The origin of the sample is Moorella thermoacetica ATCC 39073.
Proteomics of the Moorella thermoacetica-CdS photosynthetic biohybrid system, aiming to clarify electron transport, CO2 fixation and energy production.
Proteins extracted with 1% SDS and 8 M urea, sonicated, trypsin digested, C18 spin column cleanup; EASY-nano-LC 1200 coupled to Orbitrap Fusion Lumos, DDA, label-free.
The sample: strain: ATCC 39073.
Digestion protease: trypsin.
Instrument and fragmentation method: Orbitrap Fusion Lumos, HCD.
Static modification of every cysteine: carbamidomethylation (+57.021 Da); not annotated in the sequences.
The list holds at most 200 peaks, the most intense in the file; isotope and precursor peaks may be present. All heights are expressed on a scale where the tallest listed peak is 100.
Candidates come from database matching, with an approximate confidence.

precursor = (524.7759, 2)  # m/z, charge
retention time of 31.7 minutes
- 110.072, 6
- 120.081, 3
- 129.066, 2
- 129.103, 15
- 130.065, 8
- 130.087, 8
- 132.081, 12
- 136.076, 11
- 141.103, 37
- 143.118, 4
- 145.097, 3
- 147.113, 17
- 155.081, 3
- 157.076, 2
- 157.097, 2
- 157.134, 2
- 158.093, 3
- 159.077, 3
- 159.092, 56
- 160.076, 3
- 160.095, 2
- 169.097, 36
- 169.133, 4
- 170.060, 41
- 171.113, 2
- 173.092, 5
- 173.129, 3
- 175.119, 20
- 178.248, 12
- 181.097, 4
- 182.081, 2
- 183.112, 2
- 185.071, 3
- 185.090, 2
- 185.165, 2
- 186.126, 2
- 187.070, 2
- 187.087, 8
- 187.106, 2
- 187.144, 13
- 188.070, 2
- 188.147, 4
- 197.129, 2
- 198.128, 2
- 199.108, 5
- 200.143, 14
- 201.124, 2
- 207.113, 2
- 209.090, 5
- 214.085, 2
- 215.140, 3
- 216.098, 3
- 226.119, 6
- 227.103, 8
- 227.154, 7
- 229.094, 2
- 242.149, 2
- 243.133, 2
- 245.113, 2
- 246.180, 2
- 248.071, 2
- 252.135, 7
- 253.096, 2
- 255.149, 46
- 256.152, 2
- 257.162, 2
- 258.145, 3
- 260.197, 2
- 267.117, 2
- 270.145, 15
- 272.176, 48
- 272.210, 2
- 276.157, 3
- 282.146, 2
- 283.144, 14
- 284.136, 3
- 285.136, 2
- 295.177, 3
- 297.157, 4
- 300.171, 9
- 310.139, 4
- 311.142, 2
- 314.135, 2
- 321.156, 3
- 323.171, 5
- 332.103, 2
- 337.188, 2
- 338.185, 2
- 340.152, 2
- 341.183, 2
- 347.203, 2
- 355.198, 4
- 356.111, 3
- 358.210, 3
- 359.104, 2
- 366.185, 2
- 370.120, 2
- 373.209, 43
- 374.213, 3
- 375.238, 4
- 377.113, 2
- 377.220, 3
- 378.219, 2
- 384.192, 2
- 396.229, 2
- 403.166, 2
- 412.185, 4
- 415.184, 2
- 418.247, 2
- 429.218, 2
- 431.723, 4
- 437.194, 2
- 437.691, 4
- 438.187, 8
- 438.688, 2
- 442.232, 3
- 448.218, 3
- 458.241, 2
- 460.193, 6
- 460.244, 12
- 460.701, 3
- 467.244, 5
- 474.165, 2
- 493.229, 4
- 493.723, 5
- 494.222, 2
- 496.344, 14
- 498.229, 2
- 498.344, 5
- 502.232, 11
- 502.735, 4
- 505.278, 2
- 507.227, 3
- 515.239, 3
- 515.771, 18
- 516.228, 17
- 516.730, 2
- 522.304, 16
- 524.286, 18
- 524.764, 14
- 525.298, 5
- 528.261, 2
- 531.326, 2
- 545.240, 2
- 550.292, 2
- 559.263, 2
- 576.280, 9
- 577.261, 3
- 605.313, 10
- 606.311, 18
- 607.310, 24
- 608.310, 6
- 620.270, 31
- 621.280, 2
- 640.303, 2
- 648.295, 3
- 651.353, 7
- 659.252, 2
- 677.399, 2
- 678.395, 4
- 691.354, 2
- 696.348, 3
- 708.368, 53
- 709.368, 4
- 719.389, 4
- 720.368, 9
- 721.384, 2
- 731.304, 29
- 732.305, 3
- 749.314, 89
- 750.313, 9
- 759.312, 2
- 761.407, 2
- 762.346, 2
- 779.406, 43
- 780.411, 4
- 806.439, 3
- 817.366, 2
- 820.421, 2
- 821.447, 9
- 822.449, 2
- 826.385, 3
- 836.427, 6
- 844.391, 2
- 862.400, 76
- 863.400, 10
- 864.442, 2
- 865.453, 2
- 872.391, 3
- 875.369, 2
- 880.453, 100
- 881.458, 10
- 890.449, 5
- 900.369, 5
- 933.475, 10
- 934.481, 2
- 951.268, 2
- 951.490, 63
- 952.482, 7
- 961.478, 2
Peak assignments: imm F = 120.081 | a2 = 141.103 | y1-NH3 = 158.093 | b2 = 169.097 | y1 = 175.119 | a3 = 242.149 | b3-H2O = 252.135 | y2-NH3 = 257.162 | b3 = 270.145 | b4-H2O = 323.171 | b4 = 341.183 | y3-NH3 = 358.210 | y3 = 375.238 | y8-H2O^2 = 431.723 | y9-H2O^2 = 467.244 | y4-NH3 = 505.278 | prec-H2O^2 = 515.771 | y4 = 522.304 | y5 = 651.353 | y6 = 708.368 | y6 iso1 = 709.368 | y7 = 779.406 | y7 iso1 = 780.411 | y8 = 880.453 | y8 iso1 = 881.458 | y9-H2O = 933.475 | y9-H2O iso1 = 934.481 | y9 = 951.490
Sequence: PATAGEFTVR 99%
Modified residues: none; Calculated monoisotopic mass: 1047.5349 Da; Intensity explained: 29%; Cleavages seen: 8 of 9; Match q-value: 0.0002; Measured neutral mass: 1047.537 Da